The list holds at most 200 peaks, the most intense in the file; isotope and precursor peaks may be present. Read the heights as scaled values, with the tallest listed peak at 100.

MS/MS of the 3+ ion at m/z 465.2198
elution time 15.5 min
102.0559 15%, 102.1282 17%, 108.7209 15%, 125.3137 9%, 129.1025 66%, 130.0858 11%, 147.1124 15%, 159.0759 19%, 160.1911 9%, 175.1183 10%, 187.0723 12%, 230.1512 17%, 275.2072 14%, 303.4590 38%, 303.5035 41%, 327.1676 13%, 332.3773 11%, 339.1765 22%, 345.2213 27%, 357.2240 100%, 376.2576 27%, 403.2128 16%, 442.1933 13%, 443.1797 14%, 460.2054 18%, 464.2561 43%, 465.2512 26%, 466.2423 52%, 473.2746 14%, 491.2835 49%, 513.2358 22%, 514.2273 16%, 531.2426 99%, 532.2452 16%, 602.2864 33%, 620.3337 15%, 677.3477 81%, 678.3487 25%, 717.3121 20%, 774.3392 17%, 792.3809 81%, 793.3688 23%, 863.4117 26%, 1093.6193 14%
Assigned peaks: 147.11 -> y1 +K; 275.21 -> y2 +K; 376.26 -> y3 +T; 491.28 -> y4 +D; 620.33 -> y5 +E; 677.35 -> y6 +G; 339.18 -> y6++; 792.38 -> y7 +D; 863.41 -> y8 +A; 460.21 -> b4; 531.24 -> b5 +A; 602.29 -> b6 +A; 717.31 -> b7 +D; 774.34 -> b8 +G; 129.10 -> y1-H2O; 130.09 -> y1-NH3; 473.27 -> y4-H2O; 442.19 -> b4-H2O; 443.18 -> b4-NH3; 513.24 -> b5-H2O; 230.15 -> a2; 159.08 -> SA internal; 187.07 -> AD internal; 102.06 -> E immonium; 532.25 -> b5 isotope; 678.35 -> y6 isotope
Putative peptide: KEDSAADGEDTKK
Confidence: 99%
Molecular formula: C55H92N16O26 | Monoisotopic mass: 1392.6369 Da | Precursor mass error: +0.5 ppm | Bonds covered: 9 of 12 | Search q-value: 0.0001 | Organism: Drosophila melanogaster | Measured neutral mass: 1392.638 Da

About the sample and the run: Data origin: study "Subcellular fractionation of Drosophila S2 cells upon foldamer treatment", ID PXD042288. Source organism: Drosophila melanogaster. Cells were separated with a subcellular protein fractionation kit with an adapted MNase step, then digested by iST with SP3. Peptides were run on nanoLC C18 with a 50-min gradient and DDA on a Q Exactive HF or Orbitrap Exploris 480. Sample details: material: cultured cells; medium: Schneider's Drosophila medium; time: 48 h. The protein sample was treated with trypsin for digestion. The instrument was Q Exactive HF, and the fragmentation method was HCD.